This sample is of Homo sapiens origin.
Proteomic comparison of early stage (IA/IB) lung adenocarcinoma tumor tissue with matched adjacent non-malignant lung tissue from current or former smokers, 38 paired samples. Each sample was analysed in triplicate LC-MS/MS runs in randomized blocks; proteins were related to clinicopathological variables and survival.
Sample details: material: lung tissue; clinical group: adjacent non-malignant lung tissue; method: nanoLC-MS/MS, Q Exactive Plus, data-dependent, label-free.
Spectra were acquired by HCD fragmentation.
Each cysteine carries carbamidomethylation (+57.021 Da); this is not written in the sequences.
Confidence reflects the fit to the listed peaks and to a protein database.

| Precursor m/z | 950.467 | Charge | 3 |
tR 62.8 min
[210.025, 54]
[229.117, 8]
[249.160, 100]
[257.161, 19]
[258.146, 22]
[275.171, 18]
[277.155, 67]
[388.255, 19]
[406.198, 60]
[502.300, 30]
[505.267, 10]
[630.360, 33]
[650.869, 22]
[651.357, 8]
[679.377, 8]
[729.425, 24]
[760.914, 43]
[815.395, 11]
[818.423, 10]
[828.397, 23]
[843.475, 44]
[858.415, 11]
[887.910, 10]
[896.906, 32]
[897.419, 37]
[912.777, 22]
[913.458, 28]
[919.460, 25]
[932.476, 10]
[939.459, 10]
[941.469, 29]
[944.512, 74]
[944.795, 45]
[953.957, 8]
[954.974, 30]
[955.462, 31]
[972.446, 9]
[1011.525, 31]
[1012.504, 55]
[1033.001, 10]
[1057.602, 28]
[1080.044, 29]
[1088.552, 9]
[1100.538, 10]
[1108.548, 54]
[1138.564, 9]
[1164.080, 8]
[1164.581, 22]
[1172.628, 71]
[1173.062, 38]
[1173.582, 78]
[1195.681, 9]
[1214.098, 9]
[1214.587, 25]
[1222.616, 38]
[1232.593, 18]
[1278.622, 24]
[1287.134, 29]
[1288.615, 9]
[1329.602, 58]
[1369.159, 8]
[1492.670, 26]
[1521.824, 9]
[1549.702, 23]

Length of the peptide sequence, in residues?
25 residues.

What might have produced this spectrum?
LYEVEGHLASDDYGKDLTNVQNLQK, probability 99%

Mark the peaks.
mz,ion
275.171,y2
388.255,y3
502.300,y4
630.360,y5
729.425,y6
843.475,y7
944.512,y8
1057.602,y9
1172.628,y10
650.869,y11²⁺
679.377,y12²⁺
760.914,y13²⁺
818.423,y14²⁺
919.460,y16²⁺
954.974,y17²⁺
1011.525,y18²⁺
1080.044,y19²⁺
1108.548,y20²⁺
1173.062,y21²⁺
1222.616,y22²⁺
1287.134,y23²⁺
912.777,y24³⁺
277.155,b2
406.198,b3
505.267,b4
828.397,b7
941.469,b8
1012.504,b9
1214.587,b11
1329.602,b12
1492.670,b13
1549.702,b14
896.906,b16²⁺
257.161,y2-H2O
258.146,y2-NH3
1164.080,y21-H2O²⁺
1164.581,y21-NH3²⁺
1214.098,y22-NH3²⁺
1278.622,y23-NH3²⁺
887.910,b16-H2O²⁺
249.160,a2
944.795,prec-NH3³⁺
229.117,internal EV